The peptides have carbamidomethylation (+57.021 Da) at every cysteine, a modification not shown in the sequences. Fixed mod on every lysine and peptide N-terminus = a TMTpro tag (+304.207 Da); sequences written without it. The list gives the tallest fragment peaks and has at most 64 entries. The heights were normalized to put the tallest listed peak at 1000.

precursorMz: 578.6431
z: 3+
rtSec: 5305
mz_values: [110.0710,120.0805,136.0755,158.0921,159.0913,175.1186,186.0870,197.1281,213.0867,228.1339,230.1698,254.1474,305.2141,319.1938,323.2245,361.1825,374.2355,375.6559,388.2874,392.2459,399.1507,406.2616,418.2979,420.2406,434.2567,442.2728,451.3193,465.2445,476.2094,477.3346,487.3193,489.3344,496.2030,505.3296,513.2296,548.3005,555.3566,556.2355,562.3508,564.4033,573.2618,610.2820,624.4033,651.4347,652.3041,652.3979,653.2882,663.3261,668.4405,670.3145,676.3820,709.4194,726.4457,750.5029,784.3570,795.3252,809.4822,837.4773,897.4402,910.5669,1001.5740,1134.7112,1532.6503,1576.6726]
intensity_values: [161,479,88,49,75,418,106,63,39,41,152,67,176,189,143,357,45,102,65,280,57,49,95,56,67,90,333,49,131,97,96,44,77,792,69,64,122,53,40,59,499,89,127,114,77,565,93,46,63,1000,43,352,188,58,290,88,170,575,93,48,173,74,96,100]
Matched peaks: [(175.1186, "y1+"), (361.1825, "y3+"), (476.2094, "y4+"), (573.2618, "y5+"), (670.3145, "y6+"), (784.3570, "y7+"), (897.4402, "y8+"), (392.2459, "b1+"), (505.3296, "b2+"), (652.3979, "b3+"), (709.4194, "b4+"), (837.4773, "b5+"), (158.0921, "y1-NH3+"), (556.2355, "y5-NH3+"), (652.3041, "y6-H2O+"), (653.2882, "y6-NH3+"), (663.3261, "y12-NH3++"), (487.3193, "b2-H2O+"), (477.3346, "a2+"), (624.4033, "a3+"), (809.4822, "a5+"), (186.0870, "GQ internal"), (213.0867, "PD internal"), (228.1339, "LN internal"), (399.1507, "PDAD internal"), (496.2030, "PPDAD internal"), (120.0805, "imm(F)"), (305.2141, "intact tag")]
Best candidate: SLFGQLNPPDADR
Chance of being right: 99%
Monoisotopic mass: 1732.9069 Da | Precursor mass error: +0.3 ppm | Matched intensity: 68% | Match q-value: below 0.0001 | Protein match: Protein AATF (Aatf, Q9JKX4) | Precursor neutral mass: 1732.907 Da

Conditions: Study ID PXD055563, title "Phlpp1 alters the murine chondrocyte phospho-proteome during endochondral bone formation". Species: Mus musculus. The sample: material: chondrocytes; extract: total protein (unenriched); fraction: 09. The proteins had been digested by trypsin. Mass spectrometer: Orbitrap Fusion Lumos.